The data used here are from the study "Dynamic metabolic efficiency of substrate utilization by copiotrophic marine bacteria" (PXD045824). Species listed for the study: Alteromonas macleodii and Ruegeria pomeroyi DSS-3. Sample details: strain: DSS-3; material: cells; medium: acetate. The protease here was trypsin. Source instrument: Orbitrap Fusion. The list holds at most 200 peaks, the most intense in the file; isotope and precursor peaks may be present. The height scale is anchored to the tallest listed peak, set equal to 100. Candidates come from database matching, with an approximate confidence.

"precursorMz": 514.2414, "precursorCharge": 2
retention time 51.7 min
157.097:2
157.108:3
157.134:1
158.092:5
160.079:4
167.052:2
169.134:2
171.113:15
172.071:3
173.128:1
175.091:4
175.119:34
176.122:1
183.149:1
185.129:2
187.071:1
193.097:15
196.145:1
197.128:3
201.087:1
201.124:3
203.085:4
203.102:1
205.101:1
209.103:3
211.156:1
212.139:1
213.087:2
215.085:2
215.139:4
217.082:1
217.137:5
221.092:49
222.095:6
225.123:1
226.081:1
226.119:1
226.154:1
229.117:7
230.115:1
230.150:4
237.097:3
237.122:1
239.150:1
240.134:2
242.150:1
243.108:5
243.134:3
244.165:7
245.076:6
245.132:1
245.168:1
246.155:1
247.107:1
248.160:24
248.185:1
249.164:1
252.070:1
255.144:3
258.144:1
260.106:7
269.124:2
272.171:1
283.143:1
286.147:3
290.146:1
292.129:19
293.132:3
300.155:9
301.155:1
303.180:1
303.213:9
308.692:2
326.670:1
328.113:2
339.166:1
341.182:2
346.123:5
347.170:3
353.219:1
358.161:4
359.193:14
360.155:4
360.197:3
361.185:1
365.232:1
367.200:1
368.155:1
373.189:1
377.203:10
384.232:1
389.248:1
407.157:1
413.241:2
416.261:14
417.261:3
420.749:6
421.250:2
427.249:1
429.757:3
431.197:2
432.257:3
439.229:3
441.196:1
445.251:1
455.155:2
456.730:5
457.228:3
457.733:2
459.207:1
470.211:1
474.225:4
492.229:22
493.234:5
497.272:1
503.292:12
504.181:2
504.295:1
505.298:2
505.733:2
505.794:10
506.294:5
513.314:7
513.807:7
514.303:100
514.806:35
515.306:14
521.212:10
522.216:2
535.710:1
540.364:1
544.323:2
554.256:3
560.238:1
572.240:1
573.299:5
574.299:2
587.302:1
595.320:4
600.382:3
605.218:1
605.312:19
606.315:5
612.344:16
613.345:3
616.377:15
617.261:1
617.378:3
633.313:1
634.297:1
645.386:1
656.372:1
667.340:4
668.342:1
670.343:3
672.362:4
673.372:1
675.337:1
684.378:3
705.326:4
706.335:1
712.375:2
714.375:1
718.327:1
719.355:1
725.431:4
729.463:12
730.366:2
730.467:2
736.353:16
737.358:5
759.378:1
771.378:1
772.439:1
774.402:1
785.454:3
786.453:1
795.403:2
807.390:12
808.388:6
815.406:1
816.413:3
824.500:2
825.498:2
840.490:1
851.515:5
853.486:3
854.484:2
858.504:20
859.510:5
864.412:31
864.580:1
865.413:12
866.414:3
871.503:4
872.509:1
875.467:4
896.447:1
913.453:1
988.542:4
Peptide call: YGAMIDETK
Conf.: high, 99%
Close rivals: none
Share of listed intensity explained: 32%
Organism: Ruegeria pomeroyi
Neutral mass: 1026.468 Da
Stretches of unproven order: T8-K9
Matched peaks:
193.10	a2
221.09	b2
222.10	b2 M+1
230.15	y2-H2O
248.16	y2
249.16	y2 M+1
260.11	internal GAM
292.13	b3
293.13	b3 M+1
328.11	internal DET-H2O
346.12	internal DET
358.16	internal IDE
359.19	y3-H2O
360.20	y3-H2O M+1
373.19	internal GAMI
377.20	y3
431.20	internal AMID
459.21	internal IDET
492.23	y4
493.23	y4 M+1
505.73	precursor-NH3²⁺
587.30	y5-H2O
605.31	y5
606.32	y5 M+1
736.35	y6
737.36	y6 M+1
807.39	y7
808.39	y7 M+1
864.41	y8
865.41	y8 M+1
866.41	y8 M+2
Likely interfering peptide: NGALVVSPDR [z=2] - b2 172.07, y1 175.12, b3 243.11, y2 290.15, y5 573.30, y6 672.36, y7 785.45